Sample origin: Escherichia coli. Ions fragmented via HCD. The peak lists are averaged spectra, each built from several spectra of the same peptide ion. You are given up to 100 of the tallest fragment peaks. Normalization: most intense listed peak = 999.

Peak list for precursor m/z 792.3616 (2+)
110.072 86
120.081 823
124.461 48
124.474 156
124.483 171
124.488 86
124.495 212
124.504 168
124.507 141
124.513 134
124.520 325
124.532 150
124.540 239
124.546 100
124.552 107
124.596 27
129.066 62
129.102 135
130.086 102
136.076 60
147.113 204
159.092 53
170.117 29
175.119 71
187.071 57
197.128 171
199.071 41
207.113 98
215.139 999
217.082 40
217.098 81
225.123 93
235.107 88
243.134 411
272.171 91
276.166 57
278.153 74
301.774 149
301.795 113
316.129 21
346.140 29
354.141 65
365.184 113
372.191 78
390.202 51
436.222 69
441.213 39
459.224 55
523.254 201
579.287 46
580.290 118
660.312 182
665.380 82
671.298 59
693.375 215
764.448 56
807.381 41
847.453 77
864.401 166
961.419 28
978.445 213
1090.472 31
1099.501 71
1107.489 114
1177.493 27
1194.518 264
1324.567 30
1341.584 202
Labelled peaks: [(110.072, "immonium H"), (120.081, "immonium F"), (129.102, "y1-H2O"), (130.086, "y1-NH3"), (147.113, "y1"), (199.071, "internal SE-H2O"), (207.113, "internal FS-CO"), (215.139, "a2"), (217.082, "internal SE"), (217.098, "internal FS-H2O"), (225.123, "b2-H2O"), (235.107, "internal FS"), (243.134, "b2"), (278.153, "y2"), (365.184, "y3"), (372.191, "b3-H2O"), (390.202, "b3"), (436.222, "y4"), (459.224, "b4-H2O"), (523.254, "y5"), (660.312, "y6"), (671.298, "y12 2+"), (807.381, "y7"), (864.401, "y8"), (961.419, "y9-NH3"), (978.445, "y9"), (1107.489, "y10"), (1177.493, "y11-NH3"), (1194.518, "y11"), (1324.567, "y12-NH3"), (1341.584, "y12")]
Candidate: EIFSENGFHSASMK (confidence 0.99)
Intensity explained: 57% | Taxon: Escherichia coli | Order not shown by the fragments: E1-I2